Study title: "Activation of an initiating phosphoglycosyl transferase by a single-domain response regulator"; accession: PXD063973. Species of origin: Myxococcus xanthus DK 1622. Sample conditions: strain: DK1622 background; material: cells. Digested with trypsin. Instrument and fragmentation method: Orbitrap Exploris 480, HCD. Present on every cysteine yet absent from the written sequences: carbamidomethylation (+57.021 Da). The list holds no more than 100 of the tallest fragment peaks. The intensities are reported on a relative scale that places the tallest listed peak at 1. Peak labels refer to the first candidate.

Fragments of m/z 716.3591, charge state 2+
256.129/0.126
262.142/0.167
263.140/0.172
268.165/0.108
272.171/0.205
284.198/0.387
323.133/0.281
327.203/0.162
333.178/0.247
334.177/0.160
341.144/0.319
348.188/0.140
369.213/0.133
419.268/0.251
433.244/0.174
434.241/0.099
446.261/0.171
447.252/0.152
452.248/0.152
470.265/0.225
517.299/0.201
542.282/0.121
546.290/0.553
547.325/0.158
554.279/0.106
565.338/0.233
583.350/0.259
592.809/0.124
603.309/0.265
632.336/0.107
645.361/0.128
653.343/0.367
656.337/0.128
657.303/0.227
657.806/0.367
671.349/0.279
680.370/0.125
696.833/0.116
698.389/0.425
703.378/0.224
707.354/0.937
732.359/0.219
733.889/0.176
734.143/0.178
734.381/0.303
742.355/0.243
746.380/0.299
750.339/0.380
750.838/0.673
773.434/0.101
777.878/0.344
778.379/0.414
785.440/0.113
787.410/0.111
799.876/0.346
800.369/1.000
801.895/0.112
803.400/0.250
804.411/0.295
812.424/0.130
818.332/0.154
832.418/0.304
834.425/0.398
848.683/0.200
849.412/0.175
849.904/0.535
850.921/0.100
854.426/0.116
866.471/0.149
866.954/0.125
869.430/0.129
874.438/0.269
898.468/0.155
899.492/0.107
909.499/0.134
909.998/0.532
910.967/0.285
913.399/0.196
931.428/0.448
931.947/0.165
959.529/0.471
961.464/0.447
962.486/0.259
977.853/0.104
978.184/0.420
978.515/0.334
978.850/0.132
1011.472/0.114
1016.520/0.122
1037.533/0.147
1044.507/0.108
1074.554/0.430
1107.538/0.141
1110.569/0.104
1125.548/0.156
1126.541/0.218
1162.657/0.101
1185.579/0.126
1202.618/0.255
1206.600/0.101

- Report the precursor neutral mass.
  (m/z − 1.00728) × 2 = 1430.704 Da.

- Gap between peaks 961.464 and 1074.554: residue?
  It works out to 113.090, which fits leucine or isoleucine (L/I) (residue mass 113.084).

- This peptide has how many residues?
  The peptide has 12 residues.

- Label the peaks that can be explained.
  262.142	y2
333.178	y3
446.261	y4
517.299	y5
703.378	y6
832.418	y7
961.464	y8
1074.554	y9
1202.618	y10
1185.579	y10-NH3
592.809	y10-H2O²⁺
341.144	b3-NH3
707.354	precursor-H2O²⁺

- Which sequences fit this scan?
  QTQLEEWALADK
Est. probability: 99%
Other possibilities: -